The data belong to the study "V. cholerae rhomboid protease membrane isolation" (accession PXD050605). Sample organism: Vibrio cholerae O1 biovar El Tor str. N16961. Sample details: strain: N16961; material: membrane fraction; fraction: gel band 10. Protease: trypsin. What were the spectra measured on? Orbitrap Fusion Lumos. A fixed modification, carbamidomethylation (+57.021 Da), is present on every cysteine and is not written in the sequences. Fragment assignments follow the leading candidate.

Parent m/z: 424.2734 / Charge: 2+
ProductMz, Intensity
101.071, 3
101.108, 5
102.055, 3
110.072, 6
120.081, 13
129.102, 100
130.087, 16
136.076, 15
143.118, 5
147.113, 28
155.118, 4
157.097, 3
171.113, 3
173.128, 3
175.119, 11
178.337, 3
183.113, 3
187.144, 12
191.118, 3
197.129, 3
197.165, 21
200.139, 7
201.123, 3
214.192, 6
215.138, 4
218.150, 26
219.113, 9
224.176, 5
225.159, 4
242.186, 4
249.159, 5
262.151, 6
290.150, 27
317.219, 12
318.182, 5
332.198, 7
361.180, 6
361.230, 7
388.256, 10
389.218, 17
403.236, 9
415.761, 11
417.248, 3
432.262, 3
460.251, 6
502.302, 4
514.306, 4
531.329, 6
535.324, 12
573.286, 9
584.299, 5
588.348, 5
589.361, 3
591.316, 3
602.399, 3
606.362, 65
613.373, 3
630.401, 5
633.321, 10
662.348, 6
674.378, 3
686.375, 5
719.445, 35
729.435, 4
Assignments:
147.11: y1 +K
218.15: y2 +A
317.22: y3 +V
388.26: y4 +A
535.32: y5 +F
606.36: y6 +A
719.45: y7 +I
242.19: b2 +KI
531.33: b5 +AFA
630.40: b6 +V
129.10: y1-H2O
130.09: y1-NH3
200.14: y2-H2O
201.12: y2-NH3
224.18: b2-H2O
225.16: b2-NH3
514.31: b5-NH3
613.37: b6-NH3
101.11: a1
214.19: a2
602.40: a6
415.76: precursor-NH3++
143.12: internal-AV-CO
171.11: internal-AV
191.12: internal-AF-CO
219.11: internal-AF
290.15: internal-AFA
318.18: internal-FAV
332.20: internal-IAF
389.22: internal-AFAV
403.24: internal-IAFA
120.08: immonium F
Likeliest peptide: KIAFAVAK [very strong, 99%]
Mods: none; Molecular formula: C41H70N10O9; Mass error: -0.6 ppm; Intensity explained: 72%; Source protein: NAD-dependent malic enzyme (maeA, Q9KSR8); Residues the ladder does not order: none